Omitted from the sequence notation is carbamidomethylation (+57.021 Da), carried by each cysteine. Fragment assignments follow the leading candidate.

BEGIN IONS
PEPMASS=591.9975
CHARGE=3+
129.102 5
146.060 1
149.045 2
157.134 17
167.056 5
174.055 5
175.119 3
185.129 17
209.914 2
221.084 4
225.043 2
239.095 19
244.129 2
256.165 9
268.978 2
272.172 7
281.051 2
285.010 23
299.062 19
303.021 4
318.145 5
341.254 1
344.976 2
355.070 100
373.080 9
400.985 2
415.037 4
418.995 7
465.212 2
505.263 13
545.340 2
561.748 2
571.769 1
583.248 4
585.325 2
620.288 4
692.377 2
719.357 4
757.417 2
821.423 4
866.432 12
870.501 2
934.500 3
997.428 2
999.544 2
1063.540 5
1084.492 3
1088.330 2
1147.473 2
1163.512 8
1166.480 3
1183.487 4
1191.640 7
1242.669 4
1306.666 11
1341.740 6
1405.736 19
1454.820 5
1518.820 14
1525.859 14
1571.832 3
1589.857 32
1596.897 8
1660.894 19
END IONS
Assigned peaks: 545.340 [y4]; 692.377 [y5]; 821.423 [y6]; 934.500 [y7]; 1063.540 [y8]; 1191.640 [y9]; 1306.666 [y10]; 1405.736 [y11]; 1518.820 [y12]; 1589.857 [y13]; 1660.894 [y14]; 185.129 [b2]; 256.165 [b3]; 129.102 [y1-H2O]; 757.417 [y6-CH4SO]; 870.501 [y7-CH4SO]; 999.544 [y8-CH4SO]; 1242.669 [y10-CH4SO]; 1341.740 [y11-CH4SO]; 1454.820 [y12-CH4SO]; 1525.859 [y13-CH4SO]; 1571.832 [y13-H2O]; 1596.897 [y14-CH4SO]; 157.134 [a2]
Call: LAALVDKEIEM[+15.9949]LREK 99%
Mods: oxidation on M11
Chemical formula: C77H136N20O25S
Calculated mass: 1772.9706 Da
Precursor error: +0.0 ppm
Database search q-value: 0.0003
Source protein: Uncharacterized protein (NCAV_0134, A0A2K5ANW8)
Protein positions: 43-57
Neutral mass: 1772.971 Da

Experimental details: Sample origin: Candidatus Nitrosocaldus cavascurensis. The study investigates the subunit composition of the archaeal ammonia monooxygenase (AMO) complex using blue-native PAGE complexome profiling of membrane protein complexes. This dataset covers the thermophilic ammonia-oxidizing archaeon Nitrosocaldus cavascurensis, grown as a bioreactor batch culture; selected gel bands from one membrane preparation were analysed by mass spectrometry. Digested with trypsin. Spectrometer: Q Exactive HF. Processing: isotope clusters collapsed and converted to charge 1; other peaks left as measured.